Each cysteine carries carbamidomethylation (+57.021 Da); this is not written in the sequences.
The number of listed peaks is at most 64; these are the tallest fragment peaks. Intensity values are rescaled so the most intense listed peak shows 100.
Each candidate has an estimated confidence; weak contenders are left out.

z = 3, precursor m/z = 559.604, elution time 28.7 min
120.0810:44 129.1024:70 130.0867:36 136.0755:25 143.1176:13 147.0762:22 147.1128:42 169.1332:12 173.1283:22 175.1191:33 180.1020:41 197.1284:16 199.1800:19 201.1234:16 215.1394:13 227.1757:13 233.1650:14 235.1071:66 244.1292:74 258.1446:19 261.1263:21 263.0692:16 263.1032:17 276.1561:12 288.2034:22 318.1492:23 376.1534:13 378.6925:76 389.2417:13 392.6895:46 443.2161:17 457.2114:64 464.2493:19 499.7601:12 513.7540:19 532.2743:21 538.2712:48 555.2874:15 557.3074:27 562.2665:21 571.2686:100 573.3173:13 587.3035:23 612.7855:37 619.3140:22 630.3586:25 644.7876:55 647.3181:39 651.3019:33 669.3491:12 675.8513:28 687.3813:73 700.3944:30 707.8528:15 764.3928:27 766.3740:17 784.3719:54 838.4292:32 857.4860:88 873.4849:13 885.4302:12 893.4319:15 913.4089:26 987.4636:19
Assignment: DFIRDHEIDM[+15.9949]IEK
Match probability: 99%
Runners-up: none found
PTMs: oxidation on M10; Chemical formula: C72H113N19O25S; Calculated monoisotopic mass: 1675.7876 Da; Share of listed intensity explained: 50%; Backbone bonds with an ion: 9 of 12; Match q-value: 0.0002; Residues whose order the peaks leave open: D1-F2, I3-D5
Peak labels: 571.2686 [b9²⁺] | 129.1024 [y1-H2O] | 235.1071 [a2] | 457.2114 [b7²⁺] | 644.7876 [b10²⁺] | 784.3719 [b6] | 538.2712 [precursor-CH4SO³⁺] | 392.6895 [b6²⁺] | 120.0810 [Imm-F] | 147.1128 [y1] | 647.3181 [b5] | 130.0867 [y1-NH3] | 651.3019 [y5] | 675.8513 [y11-CH4SO²⁺] | 764.3928 [y6] | 913.4089 [b7] | 587.3035 [y5-CH4SO] | 562.2665 [b9-H2O²⁺] | 258.1446 [y2-H2O] | 513.7540 [b8²⁺] | 766.3740 [b6-H2O] | 263.1032 [b2] | 263.0692 [internal-DM[+15.9949]] | 893.4319 [y7] | 707.8528 [y11²⁺] | 376.1534 [internal-IDM[+15.9949]] | 389.2417 [y3] | 276.1561 [y2]
Probably mixed in: IM[+15.9949]GIGPVASTR [z=2] - 175.1191 [y1] | 261.1263 [b2] | 318.1492 [b3] | 630.3586 [y6] | 687.3813 [y7] | 857.4860 [y9]

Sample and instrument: The study's record names Anaerostipes caccae and Pseudoramibacter alactolyticus. Conditions of this sample: material: cells; time: mid-exponential phase. Protease for the digest: trypsin. Precursors were fragmented using HCD; instrument: Q Exactive.